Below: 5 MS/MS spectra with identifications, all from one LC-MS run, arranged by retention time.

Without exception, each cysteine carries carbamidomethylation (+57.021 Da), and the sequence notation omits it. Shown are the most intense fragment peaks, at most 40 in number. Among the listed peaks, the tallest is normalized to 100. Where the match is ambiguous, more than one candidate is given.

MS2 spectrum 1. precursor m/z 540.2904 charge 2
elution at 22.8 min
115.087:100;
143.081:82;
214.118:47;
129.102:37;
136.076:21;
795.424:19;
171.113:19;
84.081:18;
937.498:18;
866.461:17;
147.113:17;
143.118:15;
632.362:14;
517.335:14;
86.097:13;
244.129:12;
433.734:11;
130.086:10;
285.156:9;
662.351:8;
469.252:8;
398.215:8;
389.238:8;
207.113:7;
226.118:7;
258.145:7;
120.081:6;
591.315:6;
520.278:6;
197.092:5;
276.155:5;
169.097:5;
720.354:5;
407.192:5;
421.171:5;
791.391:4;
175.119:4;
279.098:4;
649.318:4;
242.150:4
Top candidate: (+43.01)-VAAYDKLEK, confident
Organism: Homo sapiens
Order not fixed by the main ion series: none
Identified fragments:
m/z 115.09: a1+
m/z 143.08: b1+
m/z 214.12: b2+
m/z 129.10: y1-H2O+
m/z 136.08: imm Y
m/z 795.42: y6+
m/z 84.08: imm K-NH3
m/z 937.50: y8+
m/z 866.46: y7+
m/z 147.11: y1+
m/z 632.36: y5+
m/z 517.34: y4+
m/z 86.10: imm L/I
m/z 244.13: int. DK
m/z 433.73: y7++
m/z 130.09: y1-NH3+
m/z 285.16: b3+
m/z 469.25: y8++
m/z 398.22: y6++
m/z 389.24: y3+
m/z 258.15: y2-H2O+
m/z 520.28: int. YDKL
m/z 276.16: y2+
m/z 407.19: int. YDK
m/z 421.17: int. AAYD
m/z 279.10: int. YD

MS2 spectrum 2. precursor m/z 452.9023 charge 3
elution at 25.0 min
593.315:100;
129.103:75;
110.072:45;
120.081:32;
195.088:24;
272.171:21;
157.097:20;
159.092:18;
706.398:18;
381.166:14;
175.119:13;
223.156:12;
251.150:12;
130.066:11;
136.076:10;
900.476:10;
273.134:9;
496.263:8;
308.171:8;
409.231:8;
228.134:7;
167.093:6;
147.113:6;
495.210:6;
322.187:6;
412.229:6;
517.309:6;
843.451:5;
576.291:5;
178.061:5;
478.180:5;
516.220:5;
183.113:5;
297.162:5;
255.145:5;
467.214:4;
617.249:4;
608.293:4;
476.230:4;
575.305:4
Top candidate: (+43.01)-LNWGHIPSHPR, confident
Organism: Homo sapiens
Order not fixed by the main ion series: N2-W3
Identified fragments:
m/z 593.32: y5+
m/z 129.10: a1+
m/z 110.07: imm H
m/z 195.09: int. GH
m/z 272.17: y2+
m/z 157.10: b1+
m/z 159.09: imm W
m/z 706.40: y6+
m/z 381.17: int. WGH
m/z 175.12: y1+
m/z 223.16: int. HI-CO
m/z 251.15: int. HI
m/z 900.48: y8+
m/z 496.26: y4+
m/z 308.17: int. GHI
m/z 409.23: y3+
m/z 167.09: int. GH-CO
m/z 495.21: int. NWGH
m/z 843.45: y7+
m/z 576.29: y5-NH3+
m/z 297.16: y5++
m/z 255.15: y2-NH3+
m/z 575.31: y5-H2O+

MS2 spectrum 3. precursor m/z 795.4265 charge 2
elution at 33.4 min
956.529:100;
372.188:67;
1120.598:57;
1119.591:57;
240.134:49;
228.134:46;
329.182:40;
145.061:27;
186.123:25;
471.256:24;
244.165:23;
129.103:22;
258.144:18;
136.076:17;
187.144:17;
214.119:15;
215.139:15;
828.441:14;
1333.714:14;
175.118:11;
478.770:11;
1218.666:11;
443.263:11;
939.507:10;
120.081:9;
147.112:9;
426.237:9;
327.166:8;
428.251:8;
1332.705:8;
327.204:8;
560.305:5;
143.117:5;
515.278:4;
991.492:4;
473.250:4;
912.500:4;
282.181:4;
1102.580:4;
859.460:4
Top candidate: (+43.01)-TINVYPNFRPTPK, confident
Organism: Homo sapiens
Order not fixed by the main ion series: P6-T11
Identified fragments:
m/z 956.53: y8+
m/z 372.19: b3+
m/z 1120.60: y9+ iso1
m/z 1119.59: y9+
m/z 240.13: b2-H2O+
m/z 228.13: int. IN
m/z 145.06: b1+
m/z 186.12: int. NV-CO
m/z 471.26: b4+
m/z 244.17: y2+
m/z 129.10: y1-H2O+
m/z 258.14: b2+
m/z 136.08: imm Y
m/z 214.12: int. NV
m/z 478.77: y8++
m/z 1218.67: y10+
m/z 443.26: a4+
m/z 939.51: y8-NH3+
m/z 120.08: imm F
m/z 147.11: y1+
m/z 1332.71: y11+
m/z 327.20: y3-H2O+
m/z 560.31: y9++

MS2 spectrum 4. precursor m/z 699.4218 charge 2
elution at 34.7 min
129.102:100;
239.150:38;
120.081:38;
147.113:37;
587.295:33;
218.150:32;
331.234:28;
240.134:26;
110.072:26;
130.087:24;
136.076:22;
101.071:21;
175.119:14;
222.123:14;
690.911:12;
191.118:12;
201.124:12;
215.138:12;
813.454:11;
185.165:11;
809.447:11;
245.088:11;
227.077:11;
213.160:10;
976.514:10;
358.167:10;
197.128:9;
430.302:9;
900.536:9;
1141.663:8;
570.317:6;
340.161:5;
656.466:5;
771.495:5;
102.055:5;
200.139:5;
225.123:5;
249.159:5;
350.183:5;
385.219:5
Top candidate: QKQLEDILVLAK, confident
Organism: Homo sapiens
Order not fixed by the main ion series: Q1-Q3
Identified fragments:
m/z 129.10: y1-H2O+
m/z 239.15: b2-H2O+
m/z 147.11: y1+
m/z 218.15: y2+
m/z 331.23: y3+
m/z 240.13: b2-NH3+
m/z 130.09: y1-NH3+
m/z 101.07: a1+
m/z 690.91: parent-NH3++
m/z 201.12: y2-NH3+
m/z 185.17: int. LV-CO
m/z 213.16: int. LV
m/z 430.30: y4+
m/z 900.54: y8+
m/z 656.47: y6+
m/z 771.50: y7+
m/z 102.06: imm E
m/z 200.14: y2-H2O+
m/z 385.22: b3+

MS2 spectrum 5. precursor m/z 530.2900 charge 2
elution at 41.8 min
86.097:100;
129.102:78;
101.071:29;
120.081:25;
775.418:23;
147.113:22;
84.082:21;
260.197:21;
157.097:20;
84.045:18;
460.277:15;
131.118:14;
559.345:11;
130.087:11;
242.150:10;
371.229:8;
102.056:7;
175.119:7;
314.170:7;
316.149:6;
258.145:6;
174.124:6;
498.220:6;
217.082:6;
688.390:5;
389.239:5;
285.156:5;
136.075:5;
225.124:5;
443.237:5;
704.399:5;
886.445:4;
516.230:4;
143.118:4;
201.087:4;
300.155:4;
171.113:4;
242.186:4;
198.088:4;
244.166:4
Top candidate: (+43.01)-LQSEVAELK, confident
Organism: Homo sapiens
Order not fixed by the main ion series: none
Identified fragments:
m/z 86.10: imm L/I
m/z 129.10: a1+
m/z 101.07: imm Q
m/z 775.42: y7+
m/z 147.11: y1+
m/z 84.08: imm K-NH3
m/z 260.20: y2+
m/z 157.10: b1+
m/z 84.05: imm E-H2O
m/z 460.28: y4+
m/z 559.35: y5+
m/z 130.09: y1-NH3+
m/z 371.23: y3-H2O+
m/z 102.06: imm E
m/z 314.17: int. AEL
m/z 316.15: int. SEV
m/z 217.08: int. SE
m/z 688.39: y6+
m/z 389.24: y3+
m/z 285.16: b2+
m/z 443.24: y8-H2O++
m/z 886.45: y8-NH3+
m/z 143.12: int. VA-CO
m/z 201.09: int. AE
m/z 300.16: int. EVA
m/z 171.11: int. VA
m/z 242.19: y2-H2O+

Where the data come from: Sample species: Homo sapiens. Recorded for this sample: material: lung tissue; clinical group: lung squamous cell carcinoma tumor; method: label-free LC-MS/MS, Q Exactive, basic reversed-phase fractionation; fraction: bRPLC fraction 02. The sample was digested using trypsin. Which fragmentation method? HCD.